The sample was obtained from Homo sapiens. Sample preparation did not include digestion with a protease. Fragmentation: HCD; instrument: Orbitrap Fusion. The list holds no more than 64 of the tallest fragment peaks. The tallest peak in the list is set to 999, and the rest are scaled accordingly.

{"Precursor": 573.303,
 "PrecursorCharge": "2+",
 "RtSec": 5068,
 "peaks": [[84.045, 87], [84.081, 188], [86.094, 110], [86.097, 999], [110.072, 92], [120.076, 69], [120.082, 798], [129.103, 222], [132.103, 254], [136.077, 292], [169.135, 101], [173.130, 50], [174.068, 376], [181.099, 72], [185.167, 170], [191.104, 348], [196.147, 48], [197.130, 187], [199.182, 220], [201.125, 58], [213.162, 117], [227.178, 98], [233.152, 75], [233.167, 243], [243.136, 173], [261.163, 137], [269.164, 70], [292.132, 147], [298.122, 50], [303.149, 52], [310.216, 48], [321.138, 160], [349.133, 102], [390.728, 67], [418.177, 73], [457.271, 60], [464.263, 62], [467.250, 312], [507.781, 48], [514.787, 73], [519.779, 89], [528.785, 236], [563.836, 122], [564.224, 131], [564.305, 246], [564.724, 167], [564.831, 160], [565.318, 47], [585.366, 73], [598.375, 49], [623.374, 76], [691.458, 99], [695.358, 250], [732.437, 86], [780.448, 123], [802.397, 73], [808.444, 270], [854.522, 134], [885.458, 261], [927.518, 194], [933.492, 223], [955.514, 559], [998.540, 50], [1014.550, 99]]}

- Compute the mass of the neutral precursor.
  In daltons, 1144.591, from (m/z − 1.00728) × 2.

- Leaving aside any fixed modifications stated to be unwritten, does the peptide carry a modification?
  No modification to report.

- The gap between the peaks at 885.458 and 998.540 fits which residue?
  That is a gap of 113.082, so it matches leucine or isoleucine (L/I) (residue mass 113.084).

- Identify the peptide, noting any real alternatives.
  FLYRDLFTA (confidence 99%)

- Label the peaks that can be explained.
  L/I immonium at 86.10; F immonium at 120.08; Y immonium at 136.08; y2 at 191.10; a2 at 233.17; b2 at 261.16; b8-H2O++ at 519.78; b8++ at 528.79; p-H2O++ at 564.31; b5 at 695.36; a6 at 780.45; b6 at 808.44; y7 at 885.46; a7 at 927.52; b7 at 955.51; y8 at 998.54

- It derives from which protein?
  Ethanolaminephosphotransferase 1 (SELENOI, Q9C0D9), residues 216 to 224.